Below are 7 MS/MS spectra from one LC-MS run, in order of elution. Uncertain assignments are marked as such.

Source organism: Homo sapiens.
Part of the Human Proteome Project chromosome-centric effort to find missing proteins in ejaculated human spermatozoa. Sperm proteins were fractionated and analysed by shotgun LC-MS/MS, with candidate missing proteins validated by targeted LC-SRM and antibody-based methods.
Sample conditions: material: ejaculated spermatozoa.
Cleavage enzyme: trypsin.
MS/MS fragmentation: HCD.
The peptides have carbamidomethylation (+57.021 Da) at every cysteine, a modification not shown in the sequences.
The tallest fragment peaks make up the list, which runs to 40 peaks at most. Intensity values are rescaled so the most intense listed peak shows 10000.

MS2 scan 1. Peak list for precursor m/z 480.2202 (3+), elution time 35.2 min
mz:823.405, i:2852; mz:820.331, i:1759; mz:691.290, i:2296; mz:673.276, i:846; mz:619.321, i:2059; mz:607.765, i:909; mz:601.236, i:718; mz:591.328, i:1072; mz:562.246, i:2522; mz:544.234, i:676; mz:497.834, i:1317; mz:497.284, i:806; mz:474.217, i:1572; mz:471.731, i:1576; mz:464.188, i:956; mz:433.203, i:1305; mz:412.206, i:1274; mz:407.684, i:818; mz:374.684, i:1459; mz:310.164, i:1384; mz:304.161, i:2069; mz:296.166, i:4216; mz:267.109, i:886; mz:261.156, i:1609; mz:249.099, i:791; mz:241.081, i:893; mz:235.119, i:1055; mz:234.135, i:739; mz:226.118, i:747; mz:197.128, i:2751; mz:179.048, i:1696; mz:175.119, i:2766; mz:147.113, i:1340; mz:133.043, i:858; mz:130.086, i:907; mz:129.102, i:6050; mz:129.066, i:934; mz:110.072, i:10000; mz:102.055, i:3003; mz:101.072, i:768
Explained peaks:
110.07	imm(H)
102.06	imm(E)
175.12	y1
197.13	a2
562.25	y4
691.29	y5
304.16	y2
619.32	b5
820.33	y6
474.22	p-H2O^3
374.68	b6^2
310.16	b5^2
433.20	y3
591.33	a5
607.77	y9^2
267.11	int. EH
673.28	y5-H2O
249.10	int. EH-H2O
101.07	imm(Q)
544.23	y4-H2O
Match: [-17.0265]-QIKEHEEEEER (confident, 99%)
Modifications: cyclisation to pyroglutamate on the N-terminus
Precursor mass error: +1.1 ppm
Intensity explained: 57%
Protein's organism: Homo sapiens

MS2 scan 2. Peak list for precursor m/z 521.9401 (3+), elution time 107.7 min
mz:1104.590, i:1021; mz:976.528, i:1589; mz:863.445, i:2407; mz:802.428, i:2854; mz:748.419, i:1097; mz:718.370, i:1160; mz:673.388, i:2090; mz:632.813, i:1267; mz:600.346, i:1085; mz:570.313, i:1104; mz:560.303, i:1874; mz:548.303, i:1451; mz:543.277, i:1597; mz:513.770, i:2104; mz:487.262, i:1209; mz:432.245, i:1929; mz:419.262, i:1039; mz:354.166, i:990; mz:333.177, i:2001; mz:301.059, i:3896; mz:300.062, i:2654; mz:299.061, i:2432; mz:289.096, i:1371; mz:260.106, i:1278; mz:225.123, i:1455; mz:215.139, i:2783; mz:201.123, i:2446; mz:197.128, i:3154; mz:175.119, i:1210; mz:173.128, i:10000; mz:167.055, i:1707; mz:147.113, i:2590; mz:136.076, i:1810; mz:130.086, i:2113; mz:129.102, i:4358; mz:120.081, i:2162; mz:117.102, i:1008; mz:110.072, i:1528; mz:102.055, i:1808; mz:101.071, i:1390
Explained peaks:
173.13	a2
129.10	y1-H2O
147.11	y1
201.12	b2
863.45	y8
130.09	y1-NH3
102.06	imm(E)
976.53	y9
548.30	y5
101.07	imm(Q)
632.81	y11^2
748.42	y7
419.26	y4
1104.59	y10
Match: SIVCQIDTVEGSKK (confident, 99%)
Modifications: only the fixed ones
Precursor mass error: +0.7 ppm
Intensity explained: 42%
Protein's organism: Homo sapiens

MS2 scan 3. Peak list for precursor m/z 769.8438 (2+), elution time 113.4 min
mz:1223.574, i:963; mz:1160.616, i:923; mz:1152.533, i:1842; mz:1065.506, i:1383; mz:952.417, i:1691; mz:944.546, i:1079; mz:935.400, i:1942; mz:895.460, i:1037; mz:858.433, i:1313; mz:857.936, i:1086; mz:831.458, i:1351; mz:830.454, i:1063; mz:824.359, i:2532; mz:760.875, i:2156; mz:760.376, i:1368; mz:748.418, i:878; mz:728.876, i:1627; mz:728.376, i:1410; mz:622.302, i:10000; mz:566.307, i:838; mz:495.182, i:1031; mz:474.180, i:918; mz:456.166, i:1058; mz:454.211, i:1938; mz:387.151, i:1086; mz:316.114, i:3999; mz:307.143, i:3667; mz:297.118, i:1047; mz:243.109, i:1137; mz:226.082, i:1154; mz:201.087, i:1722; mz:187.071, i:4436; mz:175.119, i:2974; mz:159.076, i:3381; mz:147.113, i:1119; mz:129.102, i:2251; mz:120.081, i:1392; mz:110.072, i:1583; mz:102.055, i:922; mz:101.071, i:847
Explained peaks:
622.30	y5
187.07	b2
316.11	b3
307.14	y2
159.08	a2
824.36	y7
129.10	y1-H2O
935.40	y8-NH3
454.21	y3
1152.53	y10
201.09	int. AE
952.42	y8
120.08	imm(F)
1065.51	y9
147.11	y1
387.15	b4
1223.57	y11
102.06	imm(E)
474.18	b5
101.07	imm(Q)
Match: DAEASLQSDPAFCK (confident, 99%)
Modifications: only the fixed ones
Precursor mass error: +0.8 ppm
Intensity explained: 65%
Protein's organism: Homo sapiens

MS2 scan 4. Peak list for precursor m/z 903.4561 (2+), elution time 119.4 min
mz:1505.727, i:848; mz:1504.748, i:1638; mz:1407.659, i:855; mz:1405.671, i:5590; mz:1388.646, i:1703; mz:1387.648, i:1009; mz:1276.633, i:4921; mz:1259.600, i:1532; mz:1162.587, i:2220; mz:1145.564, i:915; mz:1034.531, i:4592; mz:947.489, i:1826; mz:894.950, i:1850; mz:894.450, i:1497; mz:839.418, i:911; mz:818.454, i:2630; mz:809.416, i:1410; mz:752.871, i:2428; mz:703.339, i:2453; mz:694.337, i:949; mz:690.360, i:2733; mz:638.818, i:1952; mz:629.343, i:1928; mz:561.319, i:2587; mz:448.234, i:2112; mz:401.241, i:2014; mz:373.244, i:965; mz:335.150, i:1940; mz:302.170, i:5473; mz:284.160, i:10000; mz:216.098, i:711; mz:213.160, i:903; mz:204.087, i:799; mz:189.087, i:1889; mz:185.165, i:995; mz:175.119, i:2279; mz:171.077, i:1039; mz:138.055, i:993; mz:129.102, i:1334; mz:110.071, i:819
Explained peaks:
284.16	b3-H2O
1405.67	y11
302.17	b3
1276.63	y10
1034.53	y8
690.36	y5
818.45	y6
561.32	y4
703.34	y11^2
752.87	y12^2
175.12	y1
1162.59	y9
448.23	y3
401.24	b4
638.82	y10^2
335.15	y2
189.09	b2
894.95	p-NH3^2
947.49	y7
1388.65	y11-NH3
1504.75	y12
1259.60	y10-NH3
894.45	p-H2O^2
809.42	y13^2
171.08	b2-H2O
1387.65	y11-H2O
185.17	int. LV-CO
373.24	a4
694.34	y11-H2O^2
1145.56	y9-NH3
213.16	int. LV
216.10	int. QS
Match: STLVENQSEKELLCR (confident, 99%)
Modifications: only the fixed ones
Precursor mass error: -0.7 ppm
Intensity explained: 90%
Protein's organism: Homo sapiens

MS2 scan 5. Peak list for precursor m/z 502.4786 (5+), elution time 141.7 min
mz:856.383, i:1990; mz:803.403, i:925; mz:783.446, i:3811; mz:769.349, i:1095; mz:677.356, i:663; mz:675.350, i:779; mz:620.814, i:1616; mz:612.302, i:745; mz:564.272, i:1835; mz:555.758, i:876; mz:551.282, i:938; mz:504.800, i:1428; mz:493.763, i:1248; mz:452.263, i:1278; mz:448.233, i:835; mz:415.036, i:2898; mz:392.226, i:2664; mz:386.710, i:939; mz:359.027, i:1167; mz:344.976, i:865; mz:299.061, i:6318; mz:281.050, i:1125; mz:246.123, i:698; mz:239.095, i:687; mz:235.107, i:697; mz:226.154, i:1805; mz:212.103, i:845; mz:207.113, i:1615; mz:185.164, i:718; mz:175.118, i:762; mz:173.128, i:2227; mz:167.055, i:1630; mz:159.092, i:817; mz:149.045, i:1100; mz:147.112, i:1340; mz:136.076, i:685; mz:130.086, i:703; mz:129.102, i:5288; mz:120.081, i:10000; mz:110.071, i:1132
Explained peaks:
120.08	imm(F)
129.10	y1-H2O
783.45	y7
392.23	y7^2
564.27	b9^2
226.15	int. PK
620.81	b10^2
504.80	y9^2
147.11	y1
110.07	imm(H)
555.76	b9-NH3^2
159.09	imm(W)
612.30	b10-NH3^2
130.09	y1-NH3
677.36	b11^2
Match: KSWNQQHFALLFPKPQRPGTK (fairly confident, 90%)
Modifications: none
Precursor mass error: +0.7 ppm
Intensity explained: 50%
Protein's organism: Homo sapiens

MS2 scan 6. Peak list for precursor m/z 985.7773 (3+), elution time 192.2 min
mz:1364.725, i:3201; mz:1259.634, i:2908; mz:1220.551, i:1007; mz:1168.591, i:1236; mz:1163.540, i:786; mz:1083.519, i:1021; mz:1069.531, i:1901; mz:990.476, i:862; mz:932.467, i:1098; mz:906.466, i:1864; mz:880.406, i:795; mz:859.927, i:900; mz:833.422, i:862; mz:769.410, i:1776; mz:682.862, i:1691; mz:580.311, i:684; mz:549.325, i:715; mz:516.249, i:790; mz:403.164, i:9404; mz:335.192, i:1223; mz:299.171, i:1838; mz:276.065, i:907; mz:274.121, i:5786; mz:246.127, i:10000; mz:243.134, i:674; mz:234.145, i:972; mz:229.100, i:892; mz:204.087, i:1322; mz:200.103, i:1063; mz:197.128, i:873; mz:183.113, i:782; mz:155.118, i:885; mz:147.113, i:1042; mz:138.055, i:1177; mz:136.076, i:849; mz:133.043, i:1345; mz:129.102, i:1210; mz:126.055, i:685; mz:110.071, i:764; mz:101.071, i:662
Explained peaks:
246.13	a2
403.16	b3
274.12	b2
1364.73	y12
1069.53	y9
906.47	y8
769.41	y7
682.86	y12^2
133.04	a1
1168.59	y10
335.19	y3
129.10	y1-H2O
932.47	y17^2
200.10	int. AQ
147.11	y1
1220.55	y21^2
234.15	y2
276.07	int. DC
859.93	y15-NH3^2
197.13	int. PV
136.08	imm(Y)
516.25	b4
110.07	imm(H)
549.33	y5
243.13	int. LE
101.07	imm(Q)
Match: CLEIDCWDGAQNEPVVYHGYTLTSK (confident, 99%)
Modifications: only the fixed ones
Precursor mass error: -3.9 ppm
Intensity explained: 77%
Protein's organism: Homo sapiens

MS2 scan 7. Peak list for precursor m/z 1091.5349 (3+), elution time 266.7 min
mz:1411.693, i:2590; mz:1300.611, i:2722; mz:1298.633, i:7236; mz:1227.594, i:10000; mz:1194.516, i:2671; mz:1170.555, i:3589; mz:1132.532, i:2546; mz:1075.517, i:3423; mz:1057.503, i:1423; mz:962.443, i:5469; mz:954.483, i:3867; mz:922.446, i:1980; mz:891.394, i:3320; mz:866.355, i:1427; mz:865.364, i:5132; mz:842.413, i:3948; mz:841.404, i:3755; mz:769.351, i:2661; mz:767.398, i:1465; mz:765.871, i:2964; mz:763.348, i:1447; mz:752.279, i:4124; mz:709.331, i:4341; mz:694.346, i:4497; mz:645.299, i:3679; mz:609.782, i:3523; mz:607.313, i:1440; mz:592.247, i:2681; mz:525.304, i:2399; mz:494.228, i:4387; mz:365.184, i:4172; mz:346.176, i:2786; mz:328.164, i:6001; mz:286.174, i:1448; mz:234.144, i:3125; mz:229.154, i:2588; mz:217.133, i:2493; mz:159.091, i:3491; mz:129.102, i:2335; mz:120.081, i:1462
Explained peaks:
1227.59	y11
1298.63	y12
328.16	int. TPF-H2O
962.44	b10
694.35	y6
494.23	y4
365.18	y3
842.41	y7 isotope
954.48	y8
841.40	y7
1170.56	y10
1075.52	b11
891.39	b9
234.14	y2
346.18	int. TPF
1411.69	y13
1132.53	b12
129.10	y1-H2O
120.08	imm(F)
286.17	b3
763.35	b8
607.31	y5
1057.50	b11-H2O
Match: TAIAM[+15.9949]GMAQALGPDTPFTAIAGSEIFSLEMSK (tentative, 55%); TAIAMGM[+15.9949]AQALGPDTPFTAIAGSEIFSLEMSK (tentative, 40%)
Localization is not certain.
Protein's organism: Homo sapiens